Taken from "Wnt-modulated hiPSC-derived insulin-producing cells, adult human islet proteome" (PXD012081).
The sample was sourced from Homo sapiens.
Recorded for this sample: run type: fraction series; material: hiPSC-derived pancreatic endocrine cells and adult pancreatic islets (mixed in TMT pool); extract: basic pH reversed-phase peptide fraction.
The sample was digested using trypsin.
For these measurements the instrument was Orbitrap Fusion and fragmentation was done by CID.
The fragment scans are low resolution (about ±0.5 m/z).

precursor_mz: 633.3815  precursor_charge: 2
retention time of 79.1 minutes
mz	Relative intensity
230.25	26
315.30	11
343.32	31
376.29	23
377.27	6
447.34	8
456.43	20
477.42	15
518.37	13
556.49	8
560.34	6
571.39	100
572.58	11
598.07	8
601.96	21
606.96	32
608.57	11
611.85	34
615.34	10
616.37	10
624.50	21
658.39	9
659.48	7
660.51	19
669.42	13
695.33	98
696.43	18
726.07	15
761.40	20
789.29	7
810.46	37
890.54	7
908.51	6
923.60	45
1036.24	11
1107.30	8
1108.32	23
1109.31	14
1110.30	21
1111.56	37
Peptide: [TMT6plex]-LIDSMTK[TMT6plex]
Match probability: 0.99
Mods: a TMT 6/10/11-plex tag on the N-terminus and a TMT 6/10/11-plex tag on K7
Chemical formula: C50[13C]8H102N10[15N]2O16S
Explained intensity: 55%
Annotation: {"376.29": "y1", "477.42": "y2", "608.57": "y3", "695.33": "y4", "810.46": "y5", "923.60": "y6", "343.32": "b1", "456.43": "b2", "571.39": "b3", "658.39": "b4", "890.54": "b6", "315.30": "a1", "624.50": "p-H2O++", "377.27": "y1 iso1", "572.58": "b3 iso1", "696.43": "y4 iso1"}